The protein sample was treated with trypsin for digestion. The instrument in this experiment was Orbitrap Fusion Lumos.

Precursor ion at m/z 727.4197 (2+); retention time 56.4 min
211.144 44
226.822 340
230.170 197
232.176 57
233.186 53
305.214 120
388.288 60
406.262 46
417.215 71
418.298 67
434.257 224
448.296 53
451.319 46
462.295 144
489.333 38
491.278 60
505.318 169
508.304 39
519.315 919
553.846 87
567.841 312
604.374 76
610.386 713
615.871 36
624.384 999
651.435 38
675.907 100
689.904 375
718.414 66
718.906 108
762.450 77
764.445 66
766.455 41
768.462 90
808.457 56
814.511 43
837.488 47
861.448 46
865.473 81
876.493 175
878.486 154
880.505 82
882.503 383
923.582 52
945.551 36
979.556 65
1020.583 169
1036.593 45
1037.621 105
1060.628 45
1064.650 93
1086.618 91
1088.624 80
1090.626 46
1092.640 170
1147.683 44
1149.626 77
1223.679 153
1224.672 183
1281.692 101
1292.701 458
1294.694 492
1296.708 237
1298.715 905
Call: (tmtpro)-EGK(tmtpro)NPLMG
Confidence in the match: high
Modifications: a TMTpro tag on the N-terminus and a TMTpro tag on K3
Marked peaks: 305.214 is tag ion; 406.262 is a1; 417.215 is y4; 434.257 is b1; 491.278 is b2; 519.315 is b4^2+; 567.841 is b5^2+; 604.374 is internal-GK(tmtpro)N; 615.871 is b6-NH3^2+; 624.384 is b6^2+; 689.904 is b7^2+; 718.414 is precursor-H2O^2+; 718.906 is precursor-NH3^2+; 923.582 is b3; 1020.583 is y7; 1037.621 is b4